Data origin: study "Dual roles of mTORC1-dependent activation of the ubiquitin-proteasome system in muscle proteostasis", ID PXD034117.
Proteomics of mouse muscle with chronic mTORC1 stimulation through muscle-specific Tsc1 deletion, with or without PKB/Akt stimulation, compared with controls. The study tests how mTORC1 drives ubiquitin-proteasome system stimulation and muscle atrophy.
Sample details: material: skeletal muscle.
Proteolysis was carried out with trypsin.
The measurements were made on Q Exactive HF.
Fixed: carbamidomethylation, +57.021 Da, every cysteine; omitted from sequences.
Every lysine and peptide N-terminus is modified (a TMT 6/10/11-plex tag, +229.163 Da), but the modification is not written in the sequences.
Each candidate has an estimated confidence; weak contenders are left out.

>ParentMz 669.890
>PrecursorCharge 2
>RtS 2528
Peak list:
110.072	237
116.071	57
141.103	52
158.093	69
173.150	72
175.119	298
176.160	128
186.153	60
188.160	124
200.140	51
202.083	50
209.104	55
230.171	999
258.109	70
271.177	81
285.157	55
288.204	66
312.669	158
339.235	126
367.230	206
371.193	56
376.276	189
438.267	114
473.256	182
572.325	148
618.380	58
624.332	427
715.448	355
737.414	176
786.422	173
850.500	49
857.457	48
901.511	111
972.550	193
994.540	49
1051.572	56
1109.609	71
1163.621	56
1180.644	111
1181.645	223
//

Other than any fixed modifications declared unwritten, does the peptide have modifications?
No modifications to list.

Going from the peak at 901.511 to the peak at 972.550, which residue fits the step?
The match is alanine (A): gap 71.039, residue mass 71.037.

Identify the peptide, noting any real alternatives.
HAADLLSNIR
Estimated confidence: 0.99

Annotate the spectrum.
y1 +R: 175.119
y2 +I: 288.204
y6: 715.448
y8 +AD: 901.511
y9 +A: 972.550
b1 +H: 367.230
b2 +A: 438.267
b4 +AD: 624.332
b5 +L: 737.414
b6 +L: 850.500
b8 +SN: 1051.572
y1-NH3: 158.093
y2-NH3: 271.177
a1: 339.235
int. SN: 202.083
int. AAD: 258.109
int. AADL: 371.193
Imm-H: 110.072
cleaved tag: 230.171

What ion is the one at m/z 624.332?
The ion b4 accounts for m/z 624.332: the first 4 residues (HAAD), charge 1+.

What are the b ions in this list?
b1, b2, b4, b5, b6 and b8.

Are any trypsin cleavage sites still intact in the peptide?
The peptide contains none.